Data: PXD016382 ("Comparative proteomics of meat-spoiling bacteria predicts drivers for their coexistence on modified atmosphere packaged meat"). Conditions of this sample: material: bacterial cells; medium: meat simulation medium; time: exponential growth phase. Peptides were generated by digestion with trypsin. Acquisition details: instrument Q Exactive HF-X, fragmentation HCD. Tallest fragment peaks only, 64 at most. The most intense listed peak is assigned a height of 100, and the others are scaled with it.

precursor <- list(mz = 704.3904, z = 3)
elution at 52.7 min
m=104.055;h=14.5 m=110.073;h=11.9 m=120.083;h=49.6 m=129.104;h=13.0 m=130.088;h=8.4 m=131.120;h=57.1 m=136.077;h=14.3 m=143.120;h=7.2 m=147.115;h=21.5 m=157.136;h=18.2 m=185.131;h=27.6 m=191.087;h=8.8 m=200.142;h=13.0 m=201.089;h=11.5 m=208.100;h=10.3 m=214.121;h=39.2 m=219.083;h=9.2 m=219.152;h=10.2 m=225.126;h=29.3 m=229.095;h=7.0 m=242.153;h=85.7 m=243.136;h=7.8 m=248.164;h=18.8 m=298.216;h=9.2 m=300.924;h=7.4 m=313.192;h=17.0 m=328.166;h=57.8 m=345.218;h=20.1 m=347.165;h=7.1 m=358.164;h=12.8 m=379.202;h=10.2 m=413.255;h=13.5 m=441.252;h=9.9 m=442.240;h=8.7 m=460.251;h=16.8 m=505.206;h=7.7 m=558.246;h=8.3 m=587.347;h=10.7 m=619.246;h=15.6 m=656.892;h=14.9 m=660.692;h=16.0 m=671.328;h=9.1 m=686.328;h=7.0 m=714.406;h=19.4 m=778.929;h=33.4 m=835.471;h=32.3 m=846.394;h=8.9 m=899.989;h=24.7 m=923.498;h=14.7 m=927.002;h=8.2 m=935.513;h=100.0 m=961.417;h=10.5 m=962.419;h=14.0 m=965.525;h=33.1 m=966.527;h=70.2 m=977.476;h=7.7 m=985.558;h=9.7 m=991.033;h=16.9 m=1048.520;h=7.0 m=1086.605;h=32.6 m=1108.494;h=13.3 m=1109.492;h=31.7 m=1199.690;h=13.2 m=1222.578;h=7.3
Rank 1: LQAELEDLITNQRPEITK (99%)
Chemical formula: C91H155N25O32; Mass error: +10.6 ppm; Explained intensity: 43%; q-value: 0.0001; Precursor neutral mass: 2110.149 Da; Order taken from the database: L1-Q2, N11-R13, P14-I16
Explained peaks:
m=104.055;h=14.5[?] m=110.073;h=11.9[?] m=120.083;h=49.6[?] m=129.104;h=13.0[y1-H2O] m=130.088;h=8.4[y1-NH3] m=131.120;h=57.1[?] m=136.077;h=14.3[?] m=143.120;h=7.2[?] m=147.115;h=21.5[y1] m=157.136;h=18.2[?] m=185.131;h=27.6[?] m=191.087;h=8.8[?] m=200.142;h=13.0[?] m=201.089;h=11.5[?] m=208.100;h=10.3[?] m=214.121;h=39.2[?] m=219.083;h=9.2[?] m=219.152;h=10.2[?] m=225.126;h=29.3[b2-NH3] m=229.095;h=7.0[?] m=242.153;h=85.7[b2] m=243.136;h=7.8[?] m=248.164;h=18.8[y2] m=298.216;h=9.2[?] m=300.924;h=7.4[?] m=313.192;h=17.0[b3] m=328.166;h=57.8[?] m=345.218;h=20.1[?] m=347.165;h=7.1[?] m=358.164;h=12.8[int LED] m=379.202;h=10.2[?] m=413.255;h=13.5[?] m=441.252;h=9.9[?] m=442.240;h=8.7[b4] m=460.251;h=16.8[?] m=505.206;h=7.7[?] m=558.246;h=8.3[?] m=587.347;h=10.7[y5] m=619.246;h=15.6[?] m=656.892;h=14.9[y11^2+] m=660.692;h=16.0[?] m=671.328;h=9.1[?] m=686.328;h=7.0[?] m=714.406;h=19.4[y12^2+] m=778.929;h=33.4[y13^2+] m=835.471;h=32.3[y14^2+] m=846.394;h=8.9[?] m=899.989;h=24.7[y15^2+] m=923.498;h=14.7[b16-H2O^2+] m=927.002;h=8.2[y16-NH3^2+] m=935.513;h=100.0[y16^2+] m=961.417;h=10.5[?] m=962.419;h=14.0[?] m=965.525;h=33.1[?] m=966.527;h=70.2[?] m=977.476;h=7.7[?] m=985.558;h=9.7[y8] m=991.033;h=16.9[y17-NH3^2+] m=1048.520;h=7.0[?] m=1086.605;h=32.6[y9] m=1108.494;h=13.3[?] m=1109.492;h=31.7[?] m=1199.690;h=13.2[y10] m=1222.578;h=7.3[?]